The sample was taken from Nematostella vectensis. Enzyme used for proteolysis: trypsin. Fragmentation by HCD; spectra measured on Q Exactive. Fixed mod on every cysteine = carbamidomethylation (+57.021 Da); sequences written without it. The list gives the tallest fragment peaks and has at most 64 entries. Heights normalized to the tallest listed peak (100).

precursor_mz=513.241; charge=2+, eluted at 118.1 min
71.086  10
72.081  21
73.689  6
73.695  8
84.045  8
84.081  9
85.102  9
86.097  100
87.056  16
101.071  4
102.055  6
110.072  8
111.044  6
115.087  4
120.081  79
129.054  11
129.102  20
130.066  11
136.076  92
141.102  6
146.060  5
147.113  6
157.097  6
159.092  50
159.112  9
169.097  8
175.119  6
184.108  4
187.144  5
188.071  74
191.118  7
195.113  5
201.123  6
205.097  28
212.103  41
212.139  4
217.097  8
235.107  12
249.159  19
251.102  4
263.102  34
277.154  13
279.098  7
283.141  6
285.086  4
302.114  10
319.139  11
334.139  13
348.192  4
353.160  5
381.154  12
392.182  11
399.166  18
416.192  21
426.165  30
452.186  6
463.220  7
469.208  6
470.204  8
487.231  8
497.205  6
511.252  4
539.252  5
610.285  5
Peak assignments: 205.097 y1, 319.139 y2, 416.192 y3, 487.231 y4, 263.102 b2, 426.165 b3, 539.252 b4, 610.285 b5, 302.114 y2-NH3, 399.166 y3-NH3, 470.204 y4-NH3, 235.107 a2, 511.252 a4, 141.102 internal-AP-CO, 169.097 internal-AP, 184.108 internal-PN-CO, 212.103 internal-PN, 249.159 internal-YI-CO, 251.102 internal-DY-CO, 277.154 internal-YI, 279.098 internal-DY, 283.141 internal-APN, 348.192 internal-YIA, 392.182 internal-DYI, 463.220 internal-DYIA, 86.097 imm(L/I), 87.056 imm(N), 120.081 imm(F), 136.076 imm(Y), 159.092 imm(W)
Peptide call: FDYIAPNW (99%)
Modified residues: none
Calculated mass: 1024.4654 Da
Intensity explained: 67%
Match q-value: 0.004
Protein's organism: Nematostella vectensis
Precursor neutral mass: 1024.467 Da
Termini: one end was not made by the enzyme